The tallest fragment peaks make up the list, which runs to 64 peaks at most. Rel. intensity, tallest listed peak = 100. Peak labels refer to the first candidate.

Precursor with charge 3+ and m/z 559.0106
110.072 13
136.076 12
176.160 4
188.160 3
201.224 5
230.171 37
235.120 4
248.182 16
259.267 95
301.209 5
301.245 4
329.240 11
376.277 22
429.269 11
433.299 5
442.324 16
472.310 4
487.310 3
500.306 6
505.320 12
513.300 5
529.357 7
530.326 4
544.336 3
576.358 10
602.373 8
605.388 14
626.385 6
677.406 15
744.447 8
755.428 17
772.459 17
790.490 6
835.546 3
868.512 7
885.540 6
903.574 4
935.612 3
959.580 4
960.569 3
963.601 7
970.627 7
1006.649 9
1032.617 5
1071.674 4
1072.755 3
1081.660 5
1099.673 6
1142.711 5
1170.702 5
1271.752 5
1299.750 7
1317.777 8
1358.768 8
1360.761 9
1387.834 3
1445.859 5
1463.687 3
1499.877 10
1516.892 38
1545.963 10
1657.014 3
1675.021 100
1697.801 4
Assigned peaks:
m/z 376.277: y1 +K(tmt)
m/z 505.320: y2 +E
m/z 576.358: y3 +A
m/z 677.406: y4 +T
m/z 790.490: y5 +L
m/z 903.574: y6 +I
m/z 1032.617: y7 +E
m/z 530.326: b3 +(tmt)-SGR
m/z 772.459: b5 +LE
m/z 885.540: b6 +I
m/z 1099.673: b8 +LT
m/z 1170.702: b9 +A
m/z 1299.750: b10 +E
m/z 487.310: y2-H2O
m/z 513.300: b3-NH3
m/z 626.385: b4-NH3
m/z 755.428: b5-NH3
m/z 868.512: b6-NH3
m/z 1081.660: b8-H2O
m/z 1071.674: a8
m/z 1142.711: a9
m/z 1271.752: a10
m/z 1675.021: precursor
m/z 230.171: whole tag
Peptide candidates:
  (tmt)-SGRLEILTAEK(tmt) (almost certain)
Chemical formula: C68[13C]8H133N17[15N]2O22; Monoisotopic mass: 1674.0082 Da; Intensity explained: 44%; Protein: Probable superoxide dismutase [Fe] (sodF, O35023); Residues: 210-220; Residues the ladder does not order: S1-R3

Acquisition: Organism(s): Bacillus subtilis PY79. Experimental condition: strain: PY79; material: mature spores; extract: high pH reversed-phase peptide fraction; fraction: 4. Proteolysis: trypsin. Tandem mass spectra were obtained on Orbitrap Fusion.